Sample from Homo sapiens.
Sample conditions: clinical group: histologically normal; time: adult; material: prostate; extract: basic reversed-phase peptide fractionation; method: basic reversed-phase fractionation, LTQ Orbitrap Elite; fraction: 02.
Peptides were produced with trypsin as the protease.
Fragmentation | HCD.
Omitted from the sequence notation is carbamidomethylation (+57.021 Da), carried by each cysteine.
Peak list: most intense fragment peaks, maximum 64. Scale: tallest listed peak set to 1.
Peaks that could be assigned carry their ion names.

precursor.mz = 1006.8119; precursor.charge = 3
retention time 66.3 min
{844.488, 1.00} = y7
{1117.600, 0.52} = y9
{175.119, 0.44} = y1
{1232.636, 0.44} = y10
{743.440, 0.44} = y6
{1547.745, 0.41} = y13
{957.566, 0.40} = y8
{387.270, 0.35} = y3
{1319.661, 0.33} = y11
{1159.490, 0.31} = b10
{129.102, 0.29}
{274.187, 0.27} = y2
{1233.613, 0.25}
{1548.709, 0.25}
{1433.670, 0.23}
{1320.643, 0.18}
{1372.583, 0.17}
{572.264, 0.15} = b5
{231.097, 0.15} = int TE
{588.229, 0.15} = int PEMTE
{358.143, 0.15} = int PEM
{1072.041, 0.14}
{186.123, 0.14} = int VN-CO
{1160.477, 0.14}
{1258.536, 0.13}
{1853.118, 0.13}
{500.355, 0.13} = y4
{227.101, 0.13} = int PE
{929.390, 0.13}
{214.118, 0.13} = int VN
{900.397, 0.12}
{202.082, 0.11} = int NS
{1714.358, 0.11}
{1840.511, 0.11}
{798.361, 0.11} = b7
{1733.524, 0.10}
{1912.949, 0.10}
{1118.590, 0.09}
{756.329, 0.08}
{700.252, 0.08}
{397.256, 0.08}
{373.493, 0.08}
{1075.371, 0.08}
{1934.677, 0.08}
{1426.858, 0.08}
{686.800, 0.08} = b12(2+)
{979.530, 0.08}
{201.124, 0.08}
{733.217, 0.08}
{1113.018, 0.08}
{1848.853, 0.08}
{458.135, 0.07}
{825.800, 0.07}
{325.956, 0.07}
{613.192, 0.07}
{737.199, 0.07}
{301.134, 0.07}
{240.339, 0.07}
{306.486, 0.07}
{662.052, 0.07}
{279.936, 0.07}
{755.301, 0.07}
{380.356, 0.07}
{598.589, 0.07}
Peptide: VKNN(+0.98)DPEMTEVNVNNSDCITNEILVR
Estimated confidence: possible
Also possible: VKN(+0.98)NDPEMTEVNVNNSDCITNEILVR - possible
From protein: Leiomodin-1 (LMOD1, P29536)
Residues: 325-350
Organism: Homo sapiens
Precursor neutral mass: 3017.414 Da